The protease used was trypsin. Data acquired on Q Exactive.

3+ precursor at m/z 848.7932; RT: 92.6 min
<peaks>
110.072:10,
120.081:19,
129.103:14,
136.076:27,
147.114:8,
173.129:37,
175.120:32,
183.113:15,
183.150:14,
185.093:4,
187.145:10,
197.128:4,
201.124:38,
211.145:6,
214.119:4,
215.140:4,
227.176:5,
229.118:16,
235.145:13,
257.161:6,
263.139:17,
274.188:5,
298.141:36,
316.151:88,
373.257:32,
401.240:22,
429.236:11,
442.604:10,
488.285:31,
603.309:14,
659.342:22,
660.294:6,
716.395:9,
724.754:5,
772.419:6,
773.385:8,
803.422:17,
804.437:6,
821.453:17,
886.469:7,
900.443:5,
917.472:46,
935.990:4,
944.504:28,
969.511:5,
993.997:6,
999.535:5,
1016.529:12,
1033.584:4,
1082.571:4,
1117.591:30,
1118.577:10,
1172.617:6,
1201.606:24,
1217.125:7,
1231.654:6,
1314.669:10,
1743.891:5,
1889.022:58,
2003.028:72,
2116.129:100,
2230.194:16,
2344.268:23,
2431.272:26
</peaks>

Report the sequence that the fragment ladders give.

The precursor m/z of 848.7932 at charge 3+ translates to a neutral mass of 2543.358 Da.

y ladder from the C-terminus, baseline water + proton = 19.018:
y1 175.120: +156.102 = R
y2 274.188: +99.068 = V
y3 373.257: +99.069 = V
y4 488.285: +115.028 = D
y5 603.309: +115.024 = D
y6 716.395: +113.086 = L/I
y7 803.422: +87.027 = S
y8 917.472: +114.050 = N
y9 1016.529: +99.057 = V
y10 1117.591: +101.062 = T
y? 2003.028: +885.437 = an open gap
y? 2116.129: +113.101 = L/I
y? 2431.272: +315.143 = an open gap
Mass difference, last y ion to MH+: 113.09 = L/I

The b ions, taken from the N-terminus, build up from a proton (1.007):
b2 201.124: +200.117 = a gap that could be L/I + S, or T + V
b3 316.151: +115.027 = D
b4 429.236: +113.085 = L/I
b? 1201.606: +772.370 = an open gap

The complement of y 2431.272 lies 87.02 from b 201.124: S
The complement of y 2003.028 lies 659.26 from b 1201.606: an open gap
The complement of y 1117.591 lies 226.18 from b 1201.606: a gap consistent with L/I + L/I

Together the steps give LSDLL<gap 659.26><gap 226.18>TVNSLDDVVR, with each open stretch written as its mass. Leu and Ile weigh the same, so both are written L.

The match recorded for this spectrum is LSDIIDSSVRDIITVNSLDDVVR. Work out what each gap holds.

Gap 659.26 -> DSSVRD (659.287)
Gap 226.18 -> II (226.168)
Whole peptide: calculated 2543.344 Da, measured 2543.358.

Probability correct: 0.99
Assigned peaks:
173.13,a(2)
175.12,y(1)
183.11,b(2)-H2O
187.15,IT-CO internal
197.13,IT-H2O internal
201.12,b(2)
214.12,VN internal
215.14,IT internal
227.18,II internal
229.12,DI internal
257.16,y(2)-NH3
274.19,y(2)
298.14,b(3)-H2O
316.15,b(3)
373.26,y(3)
401.24,a(4)
429.24,b(4)
488.29,y(4)
603.31,y(5)
716.40,y(6)
803.42,y(7)
900.44,y(8)-NH3
917.47,y(8)
935.99,y(17)-NH3²⁺
944.50,y(17)²⁺
1016.53,y(9)
1117.59,y(10)
1172.62,y(21)²⁺
1201.61,b(11)
2003.03,y(18)
2116.13,y(19)
2344.27,y(21)
2431.27,y(22)